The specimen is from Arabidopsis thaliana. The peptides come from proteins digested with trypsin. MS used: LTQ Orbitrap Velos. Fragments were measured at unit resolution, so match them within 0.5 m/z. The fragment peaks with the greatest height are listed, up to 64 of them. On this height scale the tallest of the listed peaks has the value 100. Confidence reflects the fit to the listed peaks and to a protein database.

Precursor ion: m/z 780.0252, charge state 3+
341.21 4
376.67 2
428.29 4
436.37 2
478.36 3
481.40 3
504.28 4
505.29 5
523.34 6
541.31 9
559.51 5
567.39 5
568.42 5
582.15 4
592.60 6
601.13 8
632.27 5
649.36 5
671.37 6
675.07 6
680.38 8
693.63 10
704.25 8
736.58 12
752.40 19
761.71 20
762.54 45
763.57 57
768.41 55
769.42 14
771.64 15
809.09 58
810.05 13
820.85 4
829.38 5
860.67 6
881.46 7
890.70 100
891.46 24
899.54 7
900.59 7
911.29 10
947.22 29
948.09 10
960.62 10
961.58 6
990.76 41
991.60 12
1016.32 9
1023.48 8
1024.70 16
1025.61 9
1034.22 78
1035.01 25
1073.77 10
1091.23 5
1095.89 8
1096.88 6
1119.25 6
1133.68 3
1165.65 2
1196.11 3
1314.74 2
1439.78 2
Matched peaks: {"752.40": "y6", "376.67": "y6^2", "899.54": "y7", "1314.74": "y10", "693.63": "y11^2", "736.58": "y12^2", "809.09": "y14^2", "890.70": "y15^2", "947.22": "y16^2", "990.76": "y17^2", "1034.22": "y18^2", "1119.25": "y20^2", "1439.78": "b14", "523.34": "y4-NH3", "341.21": "b4-H2O", "428.29": "b5-H2O", "541.31": "b6-H2O", "704.25": "b7-H2O", "1073.77": "b20-H2O^2", "771.64": "y13-H2O^2 or y13-NH3^2", "1024.70": "b11 or y18-H2O^2"}
Putative IDs:
* TGLSSLYGSSADHYFPDTTYR (0.99)
Mods: none | Molecular formula: C104H148N26O36 | Theoretical neutral mass: 2337.0550 Da | Bond coverage: 11 of 20 | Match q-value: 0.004 | Precursor neutral mass: 2337.054 Da